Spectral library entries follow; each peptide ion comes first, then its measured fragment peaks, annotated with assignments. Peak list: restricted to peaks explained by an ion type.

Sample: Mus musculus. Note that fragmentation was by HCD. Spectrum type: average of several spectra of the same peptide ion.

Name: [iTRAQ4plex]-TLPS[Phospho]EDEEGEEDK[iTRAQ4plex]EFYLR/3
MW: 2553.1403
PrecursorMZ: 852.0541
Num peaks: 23
102.055 51 imm E
145.109 102 cleaved tag
175.120 176 y1
218.161 124 a1
246.157 314 b1
331.249 61 a2
359.242 333 b2
500.292 381 y6 2+
557.806 70 y7 2+
598.335 61 y4
715.357 146 y10 2+
769.378 55 b6-H3PO4
779.872 107 y11 2+
819.393 999 precursor-H3PO4 3+
844.401 161 y12 2+
901.905 57 y13 2+
957.432 48 y14-H2O 2+
999.568 120 y6
1000.941 121 y15-H3PO4 2+
1001.455 166 y15-H3PO4 2+ 13C
1049.469 607 y16-H3PO4 2+
1106.028 103 y17-H3PO4 2+
1429.710 53 y10
Confidence in the match: 99%

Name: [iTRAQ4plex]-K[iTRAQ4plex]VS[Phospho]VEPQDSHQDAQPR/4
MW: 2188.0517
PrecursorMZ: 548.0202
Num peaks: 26
110.071 108 imm H
209.156 24 b1 2+
225.097 44 SH internal
258.690 29 b2 2+
272.171 38 y2
293.201 86 b3-H3PO4 2+
341.145 60 PQD internal
342.734 82 b4-H3PO4 2+
407.255 218 b5-H3PO4 2+
426.211 45 y7 2+
426.863 36 y11 3+
456.244 60 b5 2+
469.723 215 y8 2+
471.265 67 y4
523.524 951 precursor-H3PO4 4+
523.775 999 precursor-H3PO4 4+ 13C
543.766 32 precursor-NH3 4+
544.017 35 precursor-NH3 4+ 13C
577.323 174 b8-H3PO4 2+
586.290 111 y5
620.834 39 b9-H3PO4 2+
626.309 43 b8 2+
639.792 233 y11 2+
695.310 26 y12-H2O 2+
714.348 168 y6
813.503 62 b5-H3PO4
Confidence in the match: 99%

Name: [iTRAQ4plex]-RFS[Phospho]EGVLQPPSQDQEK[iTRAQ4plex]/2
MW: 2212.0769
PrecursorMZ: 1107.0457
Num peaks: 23
145.109 121 cleaved tag
291.216 259 y1
402.248 55 y2-H2O
420.254 74 y2
517.302 122 b3-H3PO4
525.232 60 PPSQD internal
530.306 85 y3-H2O
531.291 194 y3-NH3
548.317 221 y3
646.344 113 b4-H3PO4
663.342 81 y4
802.442 60 b6-H3PO4
878.433 66 y6
915.516 103 b7-H3PO4
975.489 142 y7
1013.495 56 b7
1043.577 520 b8-H3PO4
1054.529 140 y8-H2O
1058.060 999 precursor-H3PO4 2+
1072.541 991 y8
1141.554 195 b8
1183.574 93 y9-NH3
1567.800 97 b13-H3PO4
Confidence in the match: 99%

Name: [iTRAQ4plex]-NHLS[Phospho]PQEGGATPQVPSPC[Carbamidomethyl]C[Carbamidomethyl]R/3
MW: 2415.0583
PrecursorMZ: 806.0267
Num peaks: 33
101.071 32 imm Q
175.119 39 y1
185.092 35 PS internal
198.124 48 PQ-CO internal
226.119 455 PQ internal
296.620 50 y4 2+
325.187 160 PQV internal
388.663 79 y6 2+
396.215 41 b2
402.216 42 b6-H3PO4 2+
451.206 31 b6 2+
466.739 64 b7-H3PO4 2+
495.251 49 b8-H3PO4 2+
509.296 43 b3
515.725 49 b7 2+
523.761 117 b9-H3PO4 2+
544.241 42 b8 2+
559.279 69 b10-H3PO4 2+
572.750 117 b9 2+
575.206 56 y4-NH3
578.317 208 b4-H3PO4
579.312 78 b4-H3PO4 13C
592.232 113 y4
608.268 44 b10 2+
609.805 35 b11-H3PO4 2+
649.785 62 b11-H2O 2+
679.264 54 y5
759.299 52 y6-NH3
776.318 999 y6
875.389 133 y7
1003.448 47 y8
1100.499 243 y9
1298.570 34 b11-H2O
Confidence in the match: 99%